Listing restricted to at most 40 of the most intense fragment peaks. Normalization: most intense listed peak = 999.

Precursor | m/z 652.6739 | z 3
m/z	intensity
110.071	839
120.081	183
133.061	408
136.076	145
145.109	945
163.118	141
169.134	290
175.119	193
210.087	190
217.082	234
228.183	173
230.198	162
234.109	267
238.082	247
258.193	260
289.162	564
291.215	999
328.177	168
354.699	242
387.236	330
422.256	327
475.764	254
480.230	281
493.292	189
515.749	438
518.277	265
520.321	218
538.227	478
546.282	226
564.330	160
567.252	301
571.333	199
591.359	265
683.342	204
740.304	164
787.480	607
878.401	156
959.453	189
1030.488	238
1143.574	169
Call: [+144.1021]-IFQK[+144.1021]GESPVDYDGGR (0.90)
Molecular formula: C81[13C]6H134N22[15N]2O27
Monoisotopic mass: 1954.9992 Da
Mass error: +0.3 ppm
Share of listed intensity explained: 24%
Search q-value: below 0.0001
Annotation: y1+ at 175.12, y3+ at 289.16, y5+ at 567.25, y8+ at 878.40, b1+ at 258.19, a1+ at 230.20, Imm-F at 120.08, Imm-Y at 136.08, cleaved tag at 145.11

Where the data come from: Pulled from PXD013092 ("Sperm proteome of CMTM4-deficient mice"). Sample from Mus musculus. Sample conditions: material: sperm; itraq mix: Cmtm4 knockout and wild type. Cleavage enzyme: trypsin. The data come from Q Exactive.